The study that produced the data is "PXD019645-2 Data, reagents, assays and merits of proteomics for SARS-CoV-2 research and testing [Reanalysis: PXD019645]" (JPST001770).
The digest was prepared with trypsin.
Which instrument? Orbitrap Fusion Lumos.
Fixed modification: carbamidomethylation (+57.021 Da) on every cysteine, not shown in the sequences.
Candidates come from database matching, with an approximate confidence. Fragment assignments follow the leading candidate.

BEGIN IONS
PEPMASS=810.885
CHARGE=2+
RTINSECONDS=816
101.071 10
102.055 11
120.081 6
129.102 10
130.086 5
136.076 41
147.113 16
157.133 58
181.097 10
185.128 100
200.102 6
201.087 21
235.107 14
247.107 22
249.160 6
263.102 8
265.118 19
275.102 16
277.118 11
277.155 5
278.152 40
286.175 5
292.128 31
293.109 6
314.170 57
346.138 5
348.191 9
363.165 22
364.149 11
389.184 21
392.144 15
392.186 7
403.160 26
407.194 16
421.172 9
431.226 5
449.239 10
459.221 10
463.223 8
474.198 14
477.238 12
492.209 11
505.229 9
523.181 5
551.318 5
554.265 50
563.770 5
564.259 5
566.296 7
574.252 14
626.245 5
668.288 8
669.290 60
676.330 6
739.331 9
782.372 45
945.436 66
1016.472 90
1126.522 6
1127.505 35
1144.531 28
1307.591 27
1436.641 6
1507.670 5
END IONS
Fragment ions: {"immonium Q": 101.071, "immonium E": 102.055, "immonium F": 120.081, "y1-H2O": 129.102, "y1-NH3": 130.086, "immonium Y": 136.076, "y1": 147.113, "a2": 157.133, "b2": 185.128, "int(QA)": 200.102, "int(AE)": 201.087, "int(AY)": 235.107, "int(YI-CO)": 249.160, "int(DF)": 263.102, "int(FE)": 277.118, "int(YI)": 277.155, "y2": 278.152, "a3": 286.175, "int(YQ)": 292.128, "b3": 314.170, "int(AEY-H2O)": 346.138, "int(AYI)": 348.191, "int(YQA)": 363.165, "int(AEY)": 364.149, "y3-H2O": 389.184, "int(DFE)": 392.144, "int(EYQ-H2O)": 403.160, "y3": 407.194, "int(EYQ)": 421.172, "a4": 449.239, "b4-H2O": 459.221, "b4": 477.238, "int(AEYQ)": 492.209, "int(IDFE)": 505.229, "int(DFEM)": 523.181, "y4": 554.265, "y9-H2O++": 563.770, "y9-NH3++": 564.259, "y5": 669.290, "b6": 676.330, "y6": 782.372, "y7": 945.436, "y8": 1016.472, "y9-H2O": 1126.522, "y9-NH3": 1127.505, "y9": 1144.531, "y10": 1307.591, "y11": 1436.641, "y12": 1507.670}
Peptide call: LAEYQAYIDFEMK (confidence 0.99)
PTMs: none | Molecular formula: C75H109N15O23S | Theoretical neutral mass: 1619.7541 Da | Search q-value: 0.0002 | Observed mass: 1619.755 Da